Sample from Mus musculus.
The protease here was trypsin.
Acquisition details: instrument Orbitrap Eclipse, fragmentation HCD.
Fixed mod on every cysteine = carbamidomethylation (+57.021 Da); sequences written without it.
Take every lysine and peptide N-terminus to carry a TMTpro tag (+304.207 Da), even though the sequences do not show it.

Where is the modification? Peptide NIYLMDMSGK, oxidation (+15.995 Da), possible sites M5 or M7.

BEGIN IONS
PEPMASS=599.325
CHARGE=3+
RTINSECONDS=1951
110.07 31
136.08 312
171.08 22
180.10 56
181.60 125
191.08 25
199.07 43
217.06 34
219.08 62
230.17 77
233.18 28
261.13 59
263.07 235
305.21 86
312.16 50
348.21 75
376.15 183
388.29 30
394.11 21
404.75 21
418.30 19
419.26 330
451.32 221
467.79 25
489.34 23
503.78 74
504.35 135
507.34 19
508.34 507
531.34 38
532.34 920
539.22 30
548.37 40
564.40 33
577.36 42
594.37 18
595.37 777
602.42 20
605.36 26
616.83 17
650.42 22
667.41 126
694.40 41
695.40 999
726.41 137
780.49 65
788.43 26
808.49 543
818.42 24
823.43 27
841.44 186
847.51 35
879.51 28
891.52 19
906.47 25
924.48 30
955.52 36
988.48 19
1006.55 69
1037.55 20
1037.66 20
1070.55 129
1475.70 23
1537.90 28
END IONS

M5 is the site: NIYLM(ox)DMSGK. y4 at 726.41, y5 at 841.44 and b6 at 1070.55 can be explained by M5 but not by M7.

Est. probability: 99%
Ions assigned: 451.32 = y1, 508.34 = y2, 595.37 = y3, 726.41 = y4, 841.44 = y5, 988.48 = y6, 419.26 = b1, 532.34 = b2, 695.40 = b3, 808.49 = b4, 955.52 = b5, 1070.55 = b6, 577.36 = y3-H2O, 823.43 = y5-H2O, 924.48 = y6-CH4SO, 891.52 = b5-CH4SO, 1006.55 = b6-CH4SO, 504.35 = a2, 667.41 = a3, 780.49 = a4, 191.08 = internal MS-CO, 219.08 = internal MS, 261.13 = internal LM(ox), 263.07 = internal M(ox)D, 376.15 = internal LM(ox)D, 394.11 = internal M(ox)DM, 539.22 = internal YLM(ox)D, 136.08 = Y immonium, 305.21 = intact tag